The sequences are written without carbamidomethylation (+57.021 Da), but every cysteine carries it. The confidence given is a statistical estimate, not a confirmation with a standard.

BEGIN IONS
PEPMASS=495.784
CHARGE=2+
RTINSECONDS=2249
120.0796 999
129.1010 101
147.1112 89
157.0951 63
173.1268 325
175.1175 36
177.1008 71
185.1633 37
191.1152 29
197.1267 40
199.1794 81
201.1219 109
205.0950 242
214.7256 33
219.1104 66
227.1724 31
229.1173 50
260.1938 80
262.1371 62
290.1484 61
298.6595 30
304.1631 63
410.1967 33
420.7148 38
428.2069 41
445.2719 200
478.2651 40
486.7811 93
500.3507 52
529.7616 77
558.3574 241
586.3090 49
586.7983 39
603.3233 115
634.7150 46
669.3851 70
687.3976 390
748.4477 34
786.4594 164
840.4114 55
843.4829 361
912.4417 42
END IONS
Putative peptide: FGVELGGALK - very strong
Molecular formula: C46H75N11O13 | Monoisotopic mass: 989.5546 Da | Backbone bonds with an ion: 7 of 9 | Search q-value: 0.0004 | Measured neutral mass: 989.553 Da | Residues whose order the peaks leave open: G6-A8
Peak assignments:
ion	m/z
y_1	147.11
y_2	260.19
y_5	445.27
y_6	558.36
y_7	687.40
y_8	786.46
y_9	843.48
b_2	205.10
b_3	304.16
y_1-H2O	129.10
y_7-H2O	669.39
a_2	177.10
parent-H2O++	486.78
internal GV	157.10
internal VE-CO	201.12
internal VE	229.12
imm. F	120.08

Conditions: Cleavage enzyme: trypsin. Measured on Orbitrap Exploris 480 (HCD).